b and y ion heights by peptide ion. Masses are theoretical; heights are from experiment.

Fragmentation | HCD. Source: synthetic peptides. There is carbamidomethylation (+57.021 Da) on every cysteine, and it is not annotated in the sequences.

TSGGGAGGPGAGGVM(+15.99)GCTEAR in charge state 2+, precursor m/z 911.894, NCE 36
(175.119 436) y1
(189.087 54) b2
(246.156 690) y2
(375.199 182) y3
(431.188 73) b6
(476.246 272) y4
(527.226 309) y10^2
(636.277 182) y5
(639.782 509) y13^2
(668.293 73) y14^2
(693.298 999) y6
(840.334 527) y7
(939.402 73) y8
(996.424 218) y9
(1053.445 854) y10
(1124.482 200) y11
(1181.504 218) y12
(1278.557 436) y13
(1335.578 164) y14
(1392.599 236) y15

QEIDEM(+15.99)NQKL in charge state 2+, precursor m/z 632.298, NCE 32
(132.102 70) y1
(258.108 539) b2
(260.197 539) y2
(371.193 100) b3
(388.255 90) y3
(447.205 20) y7^2
(502.298 250) y4
(503.747 40) y8^2
(566.751 120) b9^2
(649.334 330) y5
(778.376 350) y6
(893.403 999) y7
(1004.399 30) b8
(1006.487 509) y8
(1135.530 90) y9

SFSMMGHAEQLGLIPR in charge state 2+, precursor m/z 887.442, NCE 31
(175.119 120) y1
(235.108 280) b2
(272.172 779) y2
(322.140 589) b3
(385.256 230) y3
(453.180 80) b4
(498.340 70) y4
(555.361 370) y5
(567.325 330) y10^2
(584.221 30) b5
(595.836 170) y11^2
(641.242 20) b6
(661.356 190) y12^2
(668.445 250) y6
(726.876 120) y13^2
(770.392 310) y14^2
(778.301 230) b7
(796.504 320) y7
(843.926 40) y15^2
(849.338 170) b8
(925.547 559) y8
(978.381 130) b9
(996.584 999) y9
(1106.439 90) b10
(1133.643 390) y10
(1190.664 899) y11
(1219.523 70) b11
(1276.545 70) b12
(1321.704 370) y12
(1389.629 110) b13
(1452.745 90) y13
(1502.713 80) b14
(1539.777 100) y14

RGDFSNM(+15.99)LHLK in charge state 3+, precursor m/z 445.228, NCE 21
(147.113 559) y1
(199.132 50) y3^2
(255.674 70) y4^2
(260.197 649) y2
(282.132 160) b5^2
(329.157 679) b3
(329.191 230) y5^2
(339.154 90) b6^2
(386.213 410) y6^2
(397.256 519) y3
(412.671 749) b7^2
(429.729 200) y7^2
(469.213 20) b8^2
(476.225 999) b4
(503.263 290) y8^2
(510.340 639) y4
(537.743 919) b9^2
(563.257 480) b5
(594.285 370) b10^2
(657.375 330) y5
(677.300 440) b6
(771.418 220) y6
(824.336 130) b7
(858.450 40) y7
(937.420 90) b8

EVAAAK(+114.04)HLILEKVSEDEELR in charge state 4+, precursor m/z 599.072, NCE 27
(175.119 20) y1
(229.118 110) b2
(288.203 70) y2
(300.155 30) b3
(417.246 20) y3
(487.259 30) y12^3
(488.733 10) y8^2
(546.288 40) y4
(552.780 40) y9^2
(570.640 40) y14^3
(617.302 50) y10^2
(651.353 140) y15^3
(673.844 180) y11^2
(675.032 400) y16^3
(684.367 30) b6
(698.711 500) y17^3
(702.695 20) b18^3
(722.390 999) y18^3
(730.386 170) y12^2
(755.413 70) y19^3
(786.928 60) y13^2
(790.358 40) y6
(855.457 60) y14^2
(877.390 170) y7
(976.458 70) y8
(1012.045 20) y16^2